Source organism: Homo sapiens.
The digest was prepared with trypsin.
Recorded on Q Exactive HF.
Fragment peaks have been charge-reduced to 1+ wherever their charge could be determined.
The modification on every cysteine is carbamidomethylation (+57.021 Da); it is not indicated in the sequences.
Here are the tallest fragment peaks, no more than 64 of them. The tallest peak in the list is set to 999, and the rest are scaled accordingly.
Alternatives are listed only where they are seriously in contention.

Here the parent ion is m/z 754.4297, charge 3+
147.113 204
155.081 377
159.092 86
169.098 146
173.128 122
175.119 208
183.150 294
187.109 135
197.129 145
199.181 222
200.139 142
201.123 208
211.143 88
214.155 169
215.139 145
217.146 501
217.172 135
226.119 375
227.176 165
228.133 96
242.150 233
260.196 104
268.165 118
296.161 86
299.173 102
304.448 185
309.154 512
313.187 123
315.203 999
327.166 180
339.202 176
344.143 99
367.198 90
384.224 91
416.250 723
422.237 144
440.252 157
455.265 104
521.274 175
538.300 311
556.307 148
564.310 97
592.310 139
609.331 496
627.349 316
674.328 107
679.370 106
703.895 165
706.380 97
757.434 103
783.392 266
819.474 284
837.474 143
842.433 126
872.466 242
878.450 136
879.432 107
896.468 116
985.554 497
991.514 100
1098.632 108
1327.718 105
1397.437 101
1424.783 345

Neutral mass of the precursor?
It comes to 2260.267 Da, via (m/z − 1.00728) × 3.

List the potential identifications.
QLAAATAPIPGATLLDDLITPAK - 99%

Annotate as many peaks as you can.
{"y1": 147.11, "y3": 315.20, "y4": 416.25, "y7": 757.43, "y8": 872.47, "y9": 985.55, "y10": 1098.63, "y14": 1424.78, "b2": 242.15, "b3": 313.19, "b4": 384.22, "b5": 455.27, "b6": 556.31, "b7": 627.35, "b9": 837.47, "y2-H2O": 200.14, "y2-NH3": 201.12, "y14-H2O^2": 703.90, "b3-NH3": 296.16, "b4-NH3": 367.20, "b6-H2O": 538.30, "b7-H2O": 609.33, "b8-H2O": 706.38, "b9-H2O": 819.47, "a2": 214.16, "internal-PG": 155.08, "internal-AP": 169.10, "internal-PI-CO": 183.15, "internal-TL-H2O": 197.13, "internal-LL-CO": 199.18, "internal-PI": 211.14, "internal-TL": 215.14, "internal-PGA": 226.12, "internal-LL": 227.18, "internal-IPG": 268.17, "internal-PGAT": 327.17, "internal-IPGA": 339.20, "internal-LDD": 344.14, "internal-PGATL": 440.25}